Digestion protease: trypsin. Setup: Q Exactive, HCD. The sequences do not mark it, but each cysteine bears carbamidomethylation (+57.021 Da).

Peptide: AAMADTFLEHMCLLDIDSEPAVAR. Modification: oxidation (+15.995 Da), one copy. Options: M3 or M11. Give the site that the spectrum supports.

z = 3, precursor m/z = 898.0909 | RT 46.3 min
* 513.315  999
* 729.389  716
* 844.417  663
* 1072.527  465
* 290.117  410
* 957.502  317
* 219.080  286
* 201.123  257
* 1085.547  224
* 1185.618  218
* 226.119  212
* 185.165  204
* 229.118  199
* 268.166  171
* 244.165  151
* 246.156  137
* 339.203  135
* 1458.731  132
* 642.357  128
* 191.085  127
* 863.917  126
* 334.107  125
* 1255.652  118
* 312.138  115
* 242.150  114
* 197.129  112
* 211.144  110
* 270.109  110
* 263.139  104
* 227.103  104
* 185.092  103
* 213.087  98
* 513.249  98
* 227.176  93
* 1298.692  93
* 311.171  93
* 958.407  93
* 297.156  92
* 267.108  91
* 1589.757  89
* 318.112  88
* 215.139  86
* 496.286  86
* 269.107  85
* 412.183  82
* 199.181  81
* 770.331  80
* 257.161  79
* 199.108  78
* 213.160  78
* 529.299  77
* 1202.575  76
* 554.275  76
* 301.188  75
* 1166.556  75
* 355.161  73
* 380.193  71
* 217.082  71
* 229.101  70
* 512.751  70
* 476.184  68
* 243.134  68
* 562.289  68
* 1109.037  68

Result: site M3, AAM[+15.9949]ADTFLEHMCLLDIDSEPAVAR. The site that agrees with b3 at 290.117, y15(2+) at 863.917 and y14 at 1589.757 is M3 and not M11.

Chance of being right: 0.99
Ions assigned: 513.315 is y5, 729.389 is y7, 844.417 is y8, 1072.527 is y10, 290.117 is b3, 957.502 is y9, 219.080 is internal AM[+15.9949], 201.123 is internal LD-28, 1185.618 is y11, 226.119 is b3-64, 229.118 is internal LD, 268.166 is internal PAV, 246.156 is y2, 339.203 is internal PAVA, 1458.731 is y13, 642.357 is y6, 191.085 is internal AM[+15.9949]-28, 863.917 is y15(2+), 334.107 is internal M[+15.9949]AD, 242.150 is internal AVA, 227.103 is internal EP, 227.176 is internal LL, 1298.692 is y12, 297.156 is b4-64, 267.108 is internal EH, 1589.757 is y14, 215.139 is internal LE-28, 496.286 is y5-17, 269.107 is internal HM, 412.183 is b5-64, 199.181 is internal LL-28, 257.161 is y5(2+), 199.108 is internal EP-28, 1166.556 is y20(2+), 380.193 is internal LEH, 217.082 is internal DT, 476.184 is b5, 243.134 is internal LE, 1109.037 is y19(2+)